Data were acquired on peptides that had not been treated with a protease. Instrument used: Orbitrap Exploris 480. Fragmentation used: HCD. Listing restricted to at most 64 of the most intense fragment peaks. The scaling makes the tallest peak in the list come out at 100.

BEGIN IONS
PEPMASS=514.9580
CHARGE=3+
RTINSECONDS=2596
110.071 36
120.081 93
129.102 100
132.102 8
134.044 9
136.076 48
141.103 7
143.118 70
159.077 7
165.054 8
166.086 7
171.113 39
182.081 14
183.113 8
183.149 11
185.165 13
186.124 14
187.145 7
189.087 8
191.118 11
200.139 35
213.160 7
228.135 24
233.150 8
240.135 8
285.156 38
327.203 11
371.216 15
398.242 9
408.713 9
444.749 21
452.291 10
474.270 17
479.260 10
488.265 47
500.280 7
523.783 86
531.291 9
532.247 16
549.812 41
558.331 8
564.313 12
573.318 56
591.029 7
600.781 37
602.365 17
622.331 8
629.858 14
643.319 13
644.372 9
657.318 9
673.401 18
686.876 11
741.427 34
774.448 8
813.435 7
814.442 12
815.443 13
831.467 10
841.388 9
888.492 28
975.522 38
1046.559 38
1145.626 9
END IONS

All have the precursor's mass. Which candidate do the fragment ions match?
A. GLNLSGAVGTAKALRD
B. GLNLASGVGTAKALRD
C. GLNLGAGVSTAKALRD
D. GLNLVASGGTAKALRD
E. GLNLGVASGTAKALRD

D
Matching b and y ions: 13 for A, 13 for B, 12 for C, 19 for D and 13 for E.

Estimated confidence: 0.99
Annotated peaks: 523.783 -> y11^2, 143.118 -> a2, 573.318 -> y12^2, 488.265 -> y10^2, 171.113 -> b2, 1046.559 -> y11, 975.522 -> y10, 285.156 -> b3, 200.139 -> int AK, 888.492 -> y9, 228.135 -> int LN, 444.749 -> y9^2, 673.401 -> y6, 474.270 -> y4, 602.365 -> y5, 629.858 -> y13^2, 185.165 -> int LV-CO, 814.442 -> y8-NH3, 564.313 -> y12-H2O^2, 327.203 -> int NLV, 686.876 -> y14^2, 479.260 -> y10-H2O^2, 831.467 -> y8, 134.044 -> y1, 1145.626 -> y12, 398.242 -> b4, 774.448 -> y7, 159.077 -> int AS, 213.160 -> int LV